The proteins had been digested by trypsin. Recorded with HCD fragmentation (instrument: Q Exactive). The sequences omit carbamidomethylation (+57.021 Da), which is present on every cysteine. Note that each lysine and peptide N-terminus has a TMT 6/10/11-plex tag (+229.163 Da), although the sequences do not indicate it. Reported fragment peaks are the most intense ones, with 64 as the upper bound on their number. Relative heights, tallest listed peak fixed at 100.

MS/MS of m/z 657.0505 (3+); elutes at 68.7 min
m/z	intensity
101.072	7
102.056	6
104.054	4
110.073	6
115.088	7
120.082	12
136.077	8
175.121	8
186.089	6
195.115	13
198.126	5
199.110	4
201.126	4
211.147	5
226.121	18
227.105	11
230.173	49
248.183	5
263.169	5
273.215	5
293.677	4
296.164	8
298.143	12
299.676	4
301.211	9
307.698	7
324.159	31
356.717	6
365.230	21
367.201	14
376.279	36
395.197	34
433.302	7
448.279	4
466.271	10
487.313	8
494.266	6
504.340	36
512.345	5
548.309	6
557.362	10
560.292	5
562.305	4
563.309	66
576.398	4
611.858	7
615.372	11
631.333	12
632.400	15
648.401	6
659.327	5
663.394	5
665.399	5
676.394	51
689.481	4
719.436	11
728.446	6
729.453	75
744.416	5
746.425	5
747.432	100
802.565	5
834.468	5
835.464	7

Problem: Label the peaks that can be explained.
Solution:
y1 +K 376.279
y2 +Q 504.340
y3 +Q 632.400
y4 +P 729.453
y4^2+ 365.230
y9^2+ 611.858
b1 +A 301.211
b2 +F 448.279
b3 +D 563.309
b4 +L 676.394
b5 +A 747.432
y2-NH3 487.313
y3-NH3 615.372
y4-NH3^2+ 356.717
a1 273.215
a4 648.401
a5 719.436
int PP 195.115
int PQ-CO 198.126
int PE-CO 199.110
int PQ 226.121
int PE 227.105
int PEA 298.143
int PPE 324.159
int APPE 395.197
int PPEAV 494.266
Q immonium 101.072
E immonium 102.056
F immonium 120.082
tag ion 230.173

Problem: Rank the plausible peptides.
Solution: AFDLAPPEAVPQQK
P(correct): 99%

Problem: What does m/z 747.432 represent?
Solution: The peak at m/z 747.432 is b5: the first 5 residues (AFDLA), charge 1+.

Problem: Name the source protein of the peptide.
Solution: Phosphopentomutase (Pgm2, Q7TSV4, Mus musculus), residues 277 to 290.